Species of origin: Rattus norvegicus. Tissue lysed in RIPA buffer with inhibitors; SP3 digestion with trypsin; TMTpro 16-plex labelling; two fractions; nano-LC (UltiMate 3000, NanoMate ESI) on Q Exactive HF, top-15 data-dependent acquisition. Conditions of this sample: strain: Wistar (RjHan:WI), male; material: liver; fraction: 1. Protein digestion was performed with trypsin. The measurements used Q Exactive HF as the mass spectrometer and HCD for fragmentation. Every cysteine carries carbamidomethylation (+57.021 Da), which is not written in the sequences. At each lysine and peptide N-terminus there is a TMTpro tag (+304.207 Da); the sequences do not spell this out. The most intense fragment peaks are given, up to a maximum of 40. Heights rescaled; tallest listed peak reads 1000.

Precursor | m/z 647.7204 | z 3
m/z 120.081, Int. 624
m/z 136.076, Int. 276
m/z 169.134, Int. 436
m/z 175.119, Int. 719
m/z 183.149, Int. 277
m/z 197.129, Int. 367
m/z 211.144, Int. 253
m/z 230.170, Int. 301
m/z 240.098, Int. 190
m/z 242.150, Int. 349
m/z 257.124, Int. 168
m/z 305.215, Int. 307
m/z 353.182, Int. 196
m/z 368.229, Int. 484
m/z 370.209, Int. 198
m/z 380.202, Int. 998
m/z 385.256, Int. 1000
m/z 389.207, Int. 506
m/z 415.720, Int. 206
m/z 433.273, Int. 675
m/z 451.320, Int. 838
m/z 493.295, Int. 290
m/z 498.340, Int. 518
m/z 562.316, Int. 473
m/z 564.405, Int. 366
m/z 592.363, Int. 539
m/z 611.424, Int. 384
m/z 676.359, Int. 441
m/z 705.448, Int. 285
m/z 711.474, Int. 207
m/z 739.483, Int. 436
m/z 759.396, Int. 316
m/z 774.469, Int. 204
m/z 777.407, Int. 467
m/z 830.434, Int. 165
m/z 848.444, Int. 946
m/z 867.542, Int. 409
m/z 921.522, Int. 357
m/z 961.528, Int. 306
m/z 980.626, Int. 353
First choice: QENTAILQQLLPLR, confident, 99%
Mods: only the fixed ones
Monoisotopic mass: 1940.1380 Da
Bond coverage: 12 of 13
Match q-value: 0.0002
Source protein: Neurolysin, mitochondrial (Nln, P42676)
Position in protein: 274-287
Organism: Rattus norvegicus
Residues whose order the peaks leave open: P12-L13
Marked peaks:
175.119	y(1)
183.149	internal-LP-CO
211.144	internal-LP
242.150	internal-LQ
257.124	internal-QQ
305.215	tag ion
368.229	y(3)-NH3
370.209	internal-LQQ
385.256	y(3)
433.273	b(1)
498.340	y(4)
562.316	b(2)
611.424	y(5)
676.359	b(3)
739.483	y(6)
759.396	b(4)-H2O
777.407	b(4)
830.434	b(5)-H2O
848.444	b(5)
867.542	y(7)
961.528	b(6)
980.626	y(8)